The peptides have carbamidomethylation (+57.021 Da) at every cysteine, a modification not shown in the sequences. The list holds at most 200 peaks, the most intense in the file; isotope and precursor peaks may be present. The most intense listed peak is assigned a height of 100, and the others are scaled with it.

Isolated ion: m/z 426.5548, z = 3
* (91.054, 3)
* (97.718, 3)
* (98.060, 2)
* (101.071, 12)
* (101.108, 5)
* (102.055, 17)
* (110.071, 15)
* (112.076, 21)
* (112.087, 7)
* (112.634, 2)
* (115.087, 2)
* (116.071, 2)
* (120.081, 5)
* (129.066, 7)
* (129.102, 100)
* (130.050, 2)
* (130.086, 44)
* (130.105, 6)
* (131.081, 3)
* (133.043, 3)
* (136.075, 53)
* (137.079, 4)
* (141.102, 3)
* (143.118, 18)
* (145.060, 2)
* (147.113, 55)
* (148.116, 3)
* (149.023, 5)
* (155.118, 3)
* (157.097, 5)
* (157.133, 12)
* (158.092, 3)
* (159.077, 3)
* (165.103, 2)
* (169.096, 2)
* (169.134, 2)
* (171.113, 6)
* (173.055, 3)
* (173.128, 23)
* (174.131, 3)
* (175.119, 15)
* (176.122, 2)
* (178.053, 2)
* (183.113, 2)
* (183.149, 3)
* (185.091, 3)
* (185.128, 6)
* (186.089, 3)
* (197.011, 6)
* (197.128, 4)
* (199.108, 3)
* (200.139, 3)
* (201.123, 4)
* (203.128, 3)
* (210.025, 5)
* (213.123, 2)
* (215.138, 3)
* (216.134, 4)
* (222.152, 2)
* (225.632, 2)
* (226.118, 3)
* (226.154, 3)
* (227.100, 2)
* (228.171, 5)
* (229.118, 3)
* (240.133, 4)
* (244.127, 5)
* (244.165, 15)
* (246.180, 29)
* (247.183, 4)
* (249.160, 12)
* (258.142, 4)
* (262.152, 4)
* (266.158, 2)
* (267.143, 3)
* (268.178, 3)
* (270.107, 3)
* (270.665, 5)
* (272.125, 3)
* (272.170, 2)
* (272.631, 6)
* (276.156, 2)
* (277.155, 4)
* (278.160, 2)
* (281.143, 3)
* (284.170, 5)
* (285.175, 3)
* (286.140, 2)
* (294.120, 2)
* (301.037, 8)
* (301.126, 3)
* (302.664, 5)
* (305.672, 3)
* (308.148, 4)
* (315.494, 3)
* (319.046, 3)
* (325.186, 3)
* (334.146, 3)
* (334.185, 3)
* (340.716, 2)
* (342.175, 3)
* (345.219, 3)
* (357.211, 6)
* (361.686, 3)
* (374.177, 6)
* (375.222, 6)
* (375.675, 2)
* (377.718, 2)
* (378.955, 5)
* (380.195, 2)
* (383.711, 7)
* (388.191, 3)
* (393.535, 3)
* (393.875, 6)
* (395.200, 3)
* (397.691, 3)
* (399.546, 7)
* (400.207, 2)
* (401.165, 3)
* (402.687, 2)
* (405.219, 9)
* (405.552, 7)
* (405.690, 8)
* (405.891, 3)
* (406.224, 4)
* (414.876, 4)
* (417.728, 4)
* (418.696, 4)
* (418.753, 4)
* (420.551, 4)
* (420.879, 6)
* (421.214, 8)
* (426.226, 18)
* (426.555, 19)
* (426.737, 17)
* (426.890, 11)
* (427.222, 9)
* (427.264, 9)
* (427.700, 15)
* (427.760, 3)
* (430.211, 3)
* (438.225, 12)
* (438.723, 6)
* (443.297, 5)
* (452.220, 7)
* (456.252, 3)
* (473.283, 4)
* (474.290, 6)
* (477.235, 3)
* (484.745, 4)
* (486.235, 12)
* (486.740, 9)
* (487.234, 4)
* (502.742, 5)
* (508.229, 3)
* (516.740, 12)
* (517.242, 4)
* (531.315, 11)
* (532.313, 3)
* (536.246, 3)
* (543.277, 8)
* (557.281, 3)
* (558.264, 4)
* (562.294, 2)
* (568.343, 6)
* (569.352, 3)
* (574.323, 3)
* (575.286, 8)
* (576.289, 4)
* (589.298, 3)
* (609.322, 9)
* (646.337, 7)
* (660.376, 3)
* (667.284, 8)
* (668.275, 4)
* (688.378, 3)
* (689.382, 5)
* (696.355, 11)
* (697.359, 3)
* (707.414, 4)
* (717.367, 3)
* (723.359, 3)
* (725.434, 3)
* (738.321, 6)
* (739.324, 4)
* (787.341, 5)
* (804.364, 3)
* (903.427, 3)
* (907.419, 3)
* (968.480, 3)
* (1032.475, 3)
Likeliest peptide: KRM(+15.99)EADGVEVK 0.99
Chemical formula: C52H92N16O19S; Mass error: -1.5 ppm; Bond coverage: 8 of 10; Order not shown by the fragments: R2-E4
Fragment ions:
- 129.102: y1-H2O
- 147.113: y1
- 130.086: y1-NH3
- 246.180: y2
- 426.555: precursor^3+
- 102.055: E immonium
- 516.740: b9^2+
- 531.315: y5
- 426.890: precursor^3+ iso1
- 405.219: precursor-CH4SO^3+
- 427.222: precursor^3+ iso2
- 421.214: precursor-NH3^3+ iso1
- 575.286: y10^2+
- 543.277: b4-H2O
- 112.087: R-NH3 immonium
- 405.552: precursor-CH4SO^3+ iso1
- 452.220: b8^2+
- 646.337: y6
- 357.211: y3-H2O
- 420.879: precursor-NH3^3+
- 375.222: y3
- 272.631: b4-NH3^2+
- 130.105: y1-H2O iso1
- 474.290: y4
- 374.177: b6^2+
- 228.171: y2-H2O
- 101.108: a1
- 787.341: b7-NH3
- 406.224: precursor-CH4SO^3+ iso3
- 517.242: b9^2+ iso1
- 420.551: precursor-H2O^3+
- 308.148: b5-NH3^2+
- 247.183: y2 iso1
- 148.116: y1 iso1
- 968.480: b9-CH4SO
- 405.891: precursor-CH4SO^3+ iso2
- 272.125: internal-DGV
- 401.165: internal-DGVE
- 268.178: b2-NH3
- 508.229: b9-NH3^2+
- 903.427: b8
- 804.364: b7
- 717.367: y7
- 532.313: y5 iso1
- 281.143: b4^2+
- 1032.475: b9
- 402.687: b7^2+
- 286.140: internal-GVE
- 266.158: y5^2+

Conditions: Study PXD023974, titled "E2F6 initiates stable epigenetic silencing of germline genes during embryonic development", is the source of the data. The biological source of the sample is Mus musculus. Sample conditions: strain: E14TG2a embryonic stem cells; material: nuclear extract; genotype: control (no tagged E2F6); treatment: anti-HA immunoprecipitation. The mass spectrometer used for acquisition was Q Exactive Plus.